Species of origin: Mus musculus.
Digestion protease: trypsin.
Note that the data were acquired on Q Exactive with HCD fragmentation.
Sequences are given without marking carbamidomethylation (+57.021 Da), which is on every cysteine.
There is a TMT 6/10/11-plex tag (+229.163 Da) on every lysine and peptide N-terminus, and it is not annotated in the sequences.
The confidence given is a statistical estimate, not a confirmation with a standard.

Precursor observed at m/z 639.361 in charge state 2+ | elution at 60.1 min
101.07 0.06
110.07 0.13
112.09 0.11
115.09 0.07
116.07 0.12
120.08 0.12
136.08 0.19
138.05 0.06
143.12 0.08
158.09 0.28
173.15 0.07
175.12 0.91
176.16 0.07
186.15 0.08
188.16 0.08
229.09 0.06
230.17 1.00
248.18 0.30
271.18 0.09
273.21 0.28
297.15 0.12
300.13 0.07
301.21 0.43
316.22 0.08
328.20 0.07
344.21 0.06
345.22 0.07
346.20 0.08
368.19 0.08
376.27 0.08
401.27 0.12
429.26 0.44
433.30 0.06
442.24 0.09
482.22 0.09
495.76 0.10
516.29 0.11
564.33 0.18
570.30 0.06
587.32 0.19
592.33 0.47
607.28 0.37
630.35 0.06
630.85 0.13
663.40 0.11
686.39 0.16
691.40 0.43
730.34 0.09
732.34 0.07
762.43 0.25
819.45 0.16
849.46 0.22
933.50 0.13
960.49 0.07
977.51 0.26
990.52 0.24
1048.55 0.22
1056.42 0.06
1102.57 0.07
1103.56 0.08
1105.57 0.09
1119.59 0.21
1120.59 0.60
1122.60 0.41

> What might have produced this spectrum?
AQYVAGNGLR
Assignment confidence: 0.99

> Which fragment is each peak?
175.12 y1 +R, 345.22 y3 +GL, 516.29 y5 +GN, 587.32 y6 +A, 686.39 y7 +V, 849.46 y8 +Y, 977.51 y9 +Q, 301.21 b1 +A, 429.26 b2 +Q, 592.33 b3 +Y, 691.40 b4 +V, 762.43 b5 +A, 819.45 b6 +G, 933.50 b7 +N, 990.52 b8 +G, 158.09 y1-NH3, 271.18 y2-NH3, 328.20 y3-NH3, 442.24 y4-NH3, 570.30 y6-NH3, 960.49 y9-NH3, 273.21 a1, 401.27 a2, 564.33 a3, 663.40 a4, 630.35 prec-H2O++, 630.85 prec-NH3++, 229.09 internal GNG, 300.13 internal AGNG, 101.07 immonium Q, 112.09 immonium R-NH3, 136.08 immonium Y, 230.17 whole tag

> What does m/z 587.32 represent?
The peak at m/z 587.32 belongs to y6, i.e. the last 6 residues (AGNGLR), charge 1+.

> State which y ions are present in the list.
y1, y3, y5, y6, y7, y8 and y9.